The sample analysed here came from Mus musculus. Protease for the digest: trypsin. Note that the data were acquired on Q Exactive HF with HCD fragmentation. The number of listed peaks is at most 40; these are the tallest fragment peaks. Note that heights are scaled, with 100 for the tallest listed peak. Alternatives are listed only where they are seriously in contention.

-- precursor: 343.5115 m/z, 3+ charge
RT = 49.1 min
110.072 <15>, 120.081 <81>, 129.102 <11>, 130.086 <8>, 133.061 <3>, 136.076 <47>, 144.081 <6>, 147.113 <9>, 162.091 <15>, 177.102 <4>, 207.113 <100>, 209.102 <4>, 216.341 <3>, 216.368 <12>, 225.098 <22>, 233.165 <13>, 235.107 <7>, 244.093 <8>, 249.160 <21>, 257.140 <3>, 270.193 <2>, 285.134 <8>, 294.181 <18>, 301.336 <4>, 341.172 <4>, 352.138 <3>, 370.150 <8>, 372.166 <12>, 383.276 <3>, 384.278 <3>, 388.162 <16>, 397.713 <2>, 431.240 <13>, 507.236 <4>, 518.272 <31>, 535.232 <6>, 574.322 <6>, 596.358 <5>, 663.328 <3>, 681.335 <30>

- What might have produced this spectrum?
  SFLYSHFK 99%

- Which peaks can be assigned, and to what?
  147.113 → y1 +K
294.181 → y2 +F
431.240 → y3 +H
518.272 → y4 +S
681.335 → y5 +Y
341.172 → y5^2
397.713 → y6^2 +L
235.107 → b2 +SF
129.102 → y1-18
130.086 → y1-17
663.328 → y5-18
207.113 → a2
225.098 → int. SH
257.140 → int. HF-28
285.134 → int. HF
370.150 → int. YSH-18
372.166 → int. SHF
388.162 → int. YSH
535.232 → int. YSHF
110.072 → Imm-H
120.081 → Imm-F
136.076 → Imm-Y

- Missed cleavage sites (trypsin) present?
  No site was missed.

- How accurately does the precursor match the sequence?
  Expected m/z 343.5115; deviation 0.0 ppm.

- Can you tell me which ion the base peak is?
  The ion a2 gives the peak at m/z 207.113; it corresponds to the first 2 residues (SF), charge 1+, minus CO.